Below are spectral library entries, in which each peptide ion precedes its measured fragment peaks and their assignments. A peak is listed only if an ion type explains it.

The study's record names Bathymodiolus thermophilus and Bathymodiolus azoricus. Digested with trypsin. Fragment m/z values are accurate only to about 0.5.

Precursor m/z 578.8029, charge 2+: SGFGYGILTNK
1) 261.3: 138 y_2
2) 349.3: 114 b_4
3) 362.3: 406 y_3
4) 363.3: 60 y_3+i
5) 475.3: 610 y_4
6) 476.4: 79 y_4+i
7) 494.3: 126 b_5-18
8) 507.0: 795 y_9(2+)
9) 512.3: 350 b_5
10) 513.4: 55 b_5+i
11) 535.7: 136 y_10(2+)
12) 551.3: 185 b_6-18
13) 569.6: 580 parent-18(2+)
14) 588.4: 74 y_5
15) 645.5: 1000 y_6
16) 646.5: 239 y_6+i
17) 654.5: 67 a_7
18) 664.4: 183 b_7-18
19) 665.4: 98 b_7-18+i
20) 682.4: 261 b_7
21) 683.5: 126 b_7+i
22) 777.5: 209 b_8-18
23) 778.5: 82 b_8-18+i
24) 795.5: 131 b_8
25) 796.4: 82 b_8+i
26) 808.5: 351 y_7
27) 809.5: 75 y_7+i
28) 865.6: 608 y_8
29) 866.7: 322 y_8+i
30) 878.5: 61 b_9-18
31) 896.5: 79 b_9
32) 1010.5: 93 b_10
33) 1011.6: 66 b_10+i
34) 1012.7: 72 y_9
Probability correct: 99%

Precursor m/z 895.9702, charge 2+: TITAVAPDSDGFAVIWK
1) 298.3: 25 b_3-18
2) 333.3: 37 y_2
3) 369.3: 65 b_4-18
4) 387.4: 20 b_4
5) 446.4: 98 y_3
6) 468.3: 108 b_5-18
7) 486.3: 95 b_5
8) 529.3: 21 a_6
9) 539.3: 211 b_6-18
10) 557.4: 99 b_6
11) 558.3: 23 b_6+i
12) 616.4: 19 y_5
13) 789.1: 123 y_15(2+)
14) 820.6: 27 y_7
15) 935.5: 33 y_8
16) 1217.7: 24 y_11-17
17) 1234.6: 1000 y_11
18) 1235.7: 693 y_11+i
19) 1305.7: 523 y_12
20) 1306.7: 442 y_12+i
21) 1345.7: 77 b_14
22) 1346.8: 63 b_14+i
23) 1404.9: 49 y_13
24) 1405.8: 36 y_13+i
Probability correct: 99%

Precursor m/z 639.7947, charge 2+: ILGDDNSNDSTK
1) 199.2: 53 a_2
2) 227.2: 37 b_2
3) 399.4: 72 b_4
4) 400.3: 13 b_4+i
5) 498.3: 57 y_9(2+)
6) 514.2: 28 b_5
7) 564.3: 13 y_5
8) 583.4: 168 y_11(2+)
9) 630.6: 1000 parent-18(2+)
10) 651.3: 28 y_6
11) 880.5: 59 y_8
12) 881.4: 18 y_8+i
13) 944.5: 22 b_9
14) 995.4: 25 y_9
15) 996.4: 12 y_9+i
16) 1052.4: 465 y_10
17) 1053.4: 170 y_10+i
Probability correct: 99%

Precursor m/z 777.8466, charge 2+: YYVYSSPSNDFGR
1) 299.2: 207 a_2
2) 327.3: 310 b_2
3) 379.4: 51 y_3
4) 426.3: 292 b_3
5) 427.4: 44 b_3+i
6) 440.3: 24 y_8(2+)
7) 494.4: 27 y_4
8) 561.3: 82 a_4
9) 589.3: 84 b_4
10) 614.8: 163 y_11(2+)
11) 648.3: 27 a_5
12) 658.4: 110 b_5-18
13) 676.4: 97 b_5
14) 695.5: 27 y_6
15) 745.4: 180 b_6-18
16) 746.4: 65 b_6-18+i
17) 763.4: 214 b_6
18) 764.5: 48 b_6+i
19) 769.1: 99 parent-18(2+)
20) 792.4: 1000 y_7
21) 793.4: 284 y_7+i
22) 879.4: 585 y_8
23) 880.5: 242 y_8+i
24) 948.5: 24 y_9-18
25) 966.5: 646 y_9
26) 967.4: 229 y_9+i
27) 1129.6: 696 y_10
28) 1130.5: 264 y_10+i
29) 1228.6: 226 y_11
30) 1229.6: 130 y_11+i
Probability correct: 99%